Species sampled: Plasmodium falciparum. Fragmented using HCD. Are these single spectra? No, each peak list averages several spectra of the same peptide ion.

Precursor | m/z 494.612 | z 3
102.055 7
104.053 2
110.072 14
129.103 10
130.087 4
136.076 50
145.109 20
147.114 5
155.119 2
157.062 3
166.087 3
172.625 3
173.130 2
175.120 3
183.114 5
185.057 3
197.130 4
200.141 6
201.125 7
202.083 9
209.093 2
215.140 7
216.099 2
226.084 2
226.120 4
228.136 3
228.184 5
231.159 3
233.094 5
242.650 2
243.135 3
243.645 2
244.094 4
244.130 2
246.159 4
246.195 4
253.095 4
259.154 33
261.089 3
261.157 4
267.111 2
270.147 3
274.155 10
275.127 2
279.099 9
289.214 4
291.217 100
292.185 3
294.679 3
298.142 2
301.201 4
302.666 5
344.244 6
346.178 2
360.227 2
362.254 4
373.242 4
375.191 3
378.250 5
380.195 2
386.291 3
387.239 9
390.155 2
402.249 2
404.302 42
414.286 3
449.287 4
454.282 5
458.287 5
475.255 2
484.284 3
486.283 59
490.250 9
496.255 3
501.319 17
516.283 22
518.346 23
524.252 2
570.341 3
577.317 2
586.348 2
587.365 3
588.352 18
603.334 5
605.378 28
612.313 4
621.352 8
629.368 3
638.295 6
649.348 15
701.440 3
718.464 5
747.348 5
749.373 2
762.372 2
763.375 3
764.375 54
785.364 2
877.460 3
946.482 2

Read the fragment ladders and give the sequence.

Charge 3+ and m/z 494.612 put the neutral mass of the precursor at 1480.814 Da.

y-ion series, C-terminus onward, starting at 19.018 (water plus a proton):
y1 291.217: +272.199 = K(+144.10)
y2 404.302: +113.085 = L/I
y3 518.346: +114.044 = N
y4 605.378: +87.032 = S
y5 718.464: +113.086 = L/I
MH+ exceeds the last y ion by 763.36, corresponding to an open gap

Stepping through the b ions from the N-terminus, beginning from a proton (1.007):
b1 259.154: +258.147 = N with the terminal +144.10
b3 486.283: +227.129 = tentatively A + R, or L/I + N, or Q + V, order unknown
b4 649.348: +163.065 = Y
b5 764.375: +115.027 = D
b6 877.460: +113.085 = L/I

Partial sequence: [iTRAQ4plex]-N[gap 227.129]YDLSNLK[iTRAQ4plex]. Mass does not tell L from I, so L stands for either.

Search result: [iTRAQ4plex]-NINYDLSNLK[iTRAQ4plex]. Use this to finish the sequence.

- IN: calculated 227.127, observed 227.129
The whole peptide comes to 1480.813 Da, against 1480.814 measured.

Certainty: 0.99
Annotation: 136.076 = imm(Y), 145.109 = tag ion, 173.130 = int. LS-CO, 183.114 = int. LS-H2O, 200.141 = int. IN-CO, 201.125 = int. LS, 202.083 = int. SN, 228.136 = int. IN, 231.159 = a1, 259.154 = b1, 279.099 = int. YD, 291.217 = y1, 294.679 = y4-NH3++, 344.244 = a2, 386.291 = y2-H2O, 404.302 = y2, 458.287 = a3, 486.283 = b3, 501.319 = y3-NH3, 518.346 = y3, 587.365 = y4-H2O, 588.352 = y4-NH3, 605.378 = y4, 621.352 = a4, 649.348 = b4, 701.440 = y5-NH3, 718.464 = y5, 747.348 = b5-NH3, 764.375 = b5, 877.460 = b6, 946.482 = b7-H2O